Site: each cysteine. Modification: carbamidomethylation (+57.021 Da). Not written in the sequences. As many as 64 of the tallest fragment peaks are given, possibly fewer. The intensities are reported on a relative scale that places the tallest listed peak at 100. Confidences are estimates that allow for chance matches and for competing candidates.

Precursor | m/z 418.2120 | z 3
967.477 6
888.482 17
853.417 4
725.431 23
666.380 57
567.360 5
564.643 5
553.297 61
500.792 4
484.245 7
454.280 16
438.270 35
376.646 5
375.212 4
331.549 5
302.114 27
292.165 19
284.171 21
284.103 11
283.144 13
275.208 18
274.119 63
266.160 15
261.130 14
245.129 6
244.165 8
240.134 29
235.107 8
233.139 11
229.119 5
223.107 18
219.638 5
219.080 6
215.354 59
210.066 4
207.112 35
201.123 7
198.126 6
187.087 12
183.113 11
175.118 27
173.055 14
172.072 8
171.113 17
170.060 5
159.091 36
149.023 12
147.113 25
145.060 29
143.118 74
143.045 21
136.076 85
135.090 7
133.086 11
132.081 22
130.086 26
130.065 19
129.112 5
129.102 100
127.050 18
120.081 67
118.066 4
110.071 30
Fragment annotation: y1 +K (147.11) | y2 +K (275.21) | y3 +Y (438.27) | y3++ (219.64) | y4 +D (553.30) | y5 +I (666.38) | y7 +DW (967.48) | y7++ (484.25) | b2 +DG (173.06) | y1-H2O (129.10) | y1-NH3 (130.09) | a2 (145.06) | Imm-Y (136.08) | Imm-W (159.09)
Proposed peptides:
1. DGIDWIDYKK (0.99)
Elemental formula: C58H85N13O18
Calculated mass: 1251.6136 Da
Backbone bonds with an ion: 7 of 9
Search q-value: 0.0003
Protein: Ferredoxin--NADP reductase, chloroplastic (LOC100824314, I1HW30)
Organism: Brachypodium distachyon

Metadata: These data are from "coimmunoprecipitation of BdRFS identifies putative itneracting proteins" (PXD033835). Organism: Brachypodium distachyon. Sample details: material: leaf; health: healthy; extract: co-immunoprecipitation eluate, in-gel trypsin digest. Proteolysis was carried out with trypsin. Source instrument: Q Exactive HF. The software merged each recognised isotope cluster into one peak at charge 1.